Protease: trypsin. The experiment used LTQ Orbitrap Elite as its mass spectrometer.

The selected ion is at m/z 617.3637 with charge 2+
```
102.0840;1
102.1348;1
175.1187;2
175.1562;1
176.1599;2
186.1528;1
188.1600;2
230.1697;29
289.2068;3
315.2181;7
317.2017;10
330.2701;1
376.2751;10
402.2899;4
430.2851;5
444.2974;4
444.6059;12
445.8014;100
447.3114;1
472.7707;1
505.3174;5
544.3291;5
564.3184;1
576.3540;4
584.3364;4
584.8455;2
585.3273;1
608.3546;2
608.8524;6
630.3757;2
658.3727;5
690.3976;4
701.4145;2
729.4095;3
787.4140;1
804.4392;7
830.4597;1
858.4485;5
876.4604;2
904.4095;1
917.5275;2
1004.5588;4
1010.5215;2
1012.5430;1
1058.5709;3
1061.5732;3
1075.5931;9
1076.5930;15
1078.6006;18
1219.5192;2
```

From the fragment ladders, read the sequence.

Precursor record: m/z 617.3637 | charge 2+ | neutral mass 1232.713 Da.

Start at 19.018 (water plus a proton) and follow the y series from the C-terminus:
y1 376.2751: +357.2573 = K(+229.16)
y2 505.3174: +129.0423 = E
y3 576.3540: +71.0366 = A
y4 690.3976: +114.0436 = N
y5 804.4392: +114.0416 = N
y6 917.5275: +113.0883 = L/I
Step from the last y ion to MH+: 316.19 = S with the terminal +229.16

We read the b series from the N-terminus, starting from a proton (1.007):
b1 317.2017: +316.1944 = S with the terminal +229.16
b2 430.2851: +113.0834 = L/I
b3 544.3291: +114.0440 = N
b4 658.3727: +114.0436 = N
b5 729.4095: +71.0368 = A
b6 858.4485: +129.0390 = E
Between the last b ion and the whole peptide (MH+ - H2O): 357.26 = K(+229.16)

The spectrum matches (tmt)-SINNAEK(tmt), whose calculated mass is 1232.713 Da. Caveat: nothing in these steps tells L from I.

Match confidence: very strong
Labelled peaks: 230.1697 -> intact tag, 289.2068 -> a(1), 317.2017 -> b(1), 376.2751 -> y(1), 402.2899 -> a(2), 430.2851 -> b(2), 505.3174 -> y(2), 544.3291 -> b(3), 576.3540 -> y(3), 608.3546 -> prec-18^2, 608.8524 -> prec-17^2, 630.3757 -> a(4), 658.3727 -> b(4), 690.3976 -> y(4), 701.4145 -> a(5), 729.4095 -> b(5), 787.4140 -> y(5)-17, 804.4392 -> y(5), 830.4597 -> a(6), 858.4485 -> b(6), 917.5275 -> y(6)